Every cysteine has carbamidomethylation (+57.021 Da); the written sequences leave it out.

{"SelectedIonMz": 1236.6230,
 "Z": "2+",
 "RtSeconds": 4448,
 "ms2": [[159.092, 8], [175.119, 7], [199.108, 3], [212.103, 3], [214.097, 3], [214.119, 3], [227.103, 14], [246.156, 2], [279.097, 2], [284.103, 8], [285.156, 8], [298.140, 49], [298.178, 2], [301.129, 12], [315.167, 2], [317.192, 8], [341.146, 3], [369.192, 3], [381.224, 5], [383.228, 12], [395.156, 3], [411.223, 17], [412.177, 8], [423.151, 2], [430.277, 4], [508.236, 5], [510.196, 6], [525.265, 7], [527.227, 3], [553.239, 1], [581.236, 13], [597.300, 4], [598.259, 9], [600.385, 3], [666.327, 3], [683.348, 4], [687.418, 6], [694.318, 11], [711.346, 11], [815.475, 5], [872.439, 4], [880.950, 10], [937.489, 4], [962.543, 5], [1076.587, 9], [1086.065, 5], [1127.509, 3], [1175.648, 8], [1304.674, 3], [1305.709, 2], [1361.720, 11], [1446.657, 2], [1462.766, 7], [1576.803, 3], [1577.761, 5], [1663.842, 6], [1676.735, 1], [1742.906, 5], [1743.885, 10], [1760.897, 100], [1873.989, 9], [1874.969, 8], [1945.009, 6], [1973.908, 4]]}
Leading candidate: WNPEALPSNTGEVNFQSGIIAAR picked at isotope +1 [0.90]
Modifications: none; Bonds covered: 18 of 22
Fragment matches: 159.092 -> immonium W, 175.119 -> y1, 199.108 -> internal-PE-28, 212.103 -> internal-NP, 214.119 -> internal-VN, 227.103 -> internal-PE, 246.156 -> y2, 284.103 -> b2-17, 298.140 -> internal-PEA, 298.178 -> internal-LPS, 301.129 -> b2, 317.192 -> y3, 341.146 -> internal-NPE, 411.223 -> internal-PEAL, 430.277 -> y4, 510.196 -> b4-17, 527.227 -> b4, 581.236 -> b5-17, 598.259 -> b5, 600.385 -> y6, 683.348 -> a6, 687.418 -> y7, 694.318 -> b6-17, 711.346 -> b6, 815.475 -> y8, 872.439 -> y17-17^2, 880.950 -> y17^2, 937.489 -> y18^2, 962.543 -> y9, 1076.587 -> y10, 1086.065 -> y21^2, 1175.648 -> y11, 1361.720 -> y13, 1462.766 -> y14, 1576.803 -> y15, 1663.842 -> y16, 1742.906 -> y17-18, 1743.885 -> y17-17, 1760.897 -> y17, 1873.989 -> y18, 1945.009 -> y19

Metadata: Sampled organism(s): Homo sapiens. Recorded for this sample: material: liver tissue; method: LC-MS/MS, Q Exactive HF. Proteins were digested with trypsin. These are HCD spectra.